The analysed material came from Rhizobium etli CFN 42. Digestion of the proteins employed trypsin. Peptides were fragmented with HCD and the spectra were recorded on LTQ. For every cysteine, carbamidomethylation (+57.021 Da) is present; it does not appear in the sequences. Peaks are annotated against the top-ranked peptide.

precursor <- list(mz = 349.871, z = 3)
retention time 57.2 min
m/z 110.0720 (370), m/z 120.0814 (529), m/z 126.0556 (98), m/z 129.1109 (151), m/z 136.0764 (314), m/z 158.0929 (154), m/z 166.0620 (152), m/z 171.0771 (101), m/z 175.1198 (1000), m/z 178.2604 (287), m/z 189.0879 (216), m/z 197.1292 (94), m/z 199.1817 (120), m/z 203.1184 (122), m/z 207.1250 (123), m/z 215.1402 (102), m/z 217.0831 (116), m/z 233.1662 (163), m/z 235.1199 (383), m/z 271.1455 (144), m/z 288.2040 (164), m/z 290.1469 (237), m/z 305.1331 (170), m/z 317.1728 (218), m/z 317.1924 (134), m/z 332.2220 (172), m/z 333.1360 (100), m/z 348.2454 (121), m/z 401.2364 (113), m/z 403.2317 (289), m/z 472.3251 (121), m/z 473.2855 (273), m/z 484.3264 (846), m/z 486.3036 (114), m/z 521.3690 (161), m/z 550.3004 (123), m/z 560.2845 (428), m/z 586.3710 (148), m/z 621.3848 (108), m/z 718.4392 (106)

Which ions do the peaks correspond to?
175.12 y(1) +R, 288.20 y(2) +I, 484.33 y(4) +PV, 621.38 y(5) +H, 718.44 y(6) +P, 217.08 b(2) +SE, 158.09 y(1)-NH3, 189.09 a(2), 110.07 imm(H)

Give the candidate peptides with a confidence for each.
SEIPHPVIR [99%]

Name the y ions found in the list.
y1, y2, y4, y5 and y6.

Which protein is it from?
Probable transcriptional regulator protein, AraC family (RHE_CH02946, Q2K623), residues 103 to 111.

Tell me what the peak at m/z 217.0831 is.
Ion b(2) is the peak at m/z 217.0831: the first 2 residues (SE), charge 1+.

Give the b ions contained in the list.
b2.